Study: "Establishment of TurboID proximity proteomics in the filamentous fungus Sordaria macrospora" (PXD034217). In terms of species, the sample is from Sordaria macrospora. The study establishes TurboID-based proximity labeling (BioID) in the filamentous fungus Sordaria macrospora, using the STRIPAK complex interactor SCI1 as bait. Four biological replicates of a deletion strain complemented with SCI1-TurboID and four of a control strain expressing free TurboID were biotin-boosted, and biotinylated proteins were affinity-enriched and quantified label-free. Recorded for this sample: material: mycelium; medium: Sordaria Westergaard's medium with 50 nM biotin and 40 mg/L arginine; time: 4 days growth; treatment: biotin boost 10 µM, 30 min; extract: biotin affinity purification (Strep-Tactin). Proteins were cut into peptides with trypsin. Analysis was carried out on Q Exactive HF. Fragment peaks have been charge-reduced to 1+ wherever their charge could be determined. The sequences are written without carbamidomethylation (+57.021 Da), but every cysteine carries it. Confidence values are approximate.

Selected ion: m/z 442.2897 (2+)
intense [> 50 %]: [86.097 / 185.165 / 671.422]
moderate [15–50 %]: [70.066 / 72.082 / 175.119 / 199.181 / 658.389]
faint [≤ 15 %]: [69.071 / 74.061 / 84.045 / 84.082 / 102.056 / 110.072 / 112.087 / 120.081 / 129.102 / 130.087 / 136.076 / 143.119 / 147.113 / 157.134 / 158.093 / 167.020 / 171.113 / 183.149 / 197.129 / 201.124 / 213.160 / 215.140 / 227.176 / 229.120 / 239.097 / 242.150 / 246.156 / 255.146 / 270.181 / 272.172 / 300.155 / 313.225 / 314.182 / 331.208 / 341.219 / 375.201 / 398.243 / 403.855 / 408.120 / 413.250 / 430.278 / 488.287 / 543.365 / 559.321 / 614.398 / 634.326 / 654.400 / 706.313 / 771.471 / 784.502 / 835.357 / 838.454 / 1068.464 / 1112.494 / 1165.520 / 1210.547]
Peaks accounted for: 175.119 (y1 +R) | 331.208 (y3 +GV) | 430.278 (y4 +V) | 543.365 (y5 +L) | 614.398 (y6 +A) | 671.422 (y7 +G) | 784.502 (y8 +I) | 213.160 (b2 +VI) | 270.181 (b3 +G) | 341.219 (b4 +A) | 158.093 (y1-NH3) | 314.182 (y3-NH3) | 413.250 (y4-NH3) | 654.400 (y7-NH3) | 185.165 (a2) | 313.225 (a4) | 143.119 (internal IG-CO) | 171.113 (internal IG) | 242.150 (internal IGA) | 72.082 (imm. V) | 86.097 (imm. L/I) | 112.087 (imm. R-NH3)
Putative peptide: VIGALVGVR [0.99]
Intensity explained: 67%
Bond coverage: 7 of 8
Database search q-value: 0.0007
From protein: Eukaryotic translation initiation factor 3 subunit F (SMACR_02708, A0A8S9A052)
Observed mass: 882.565 Da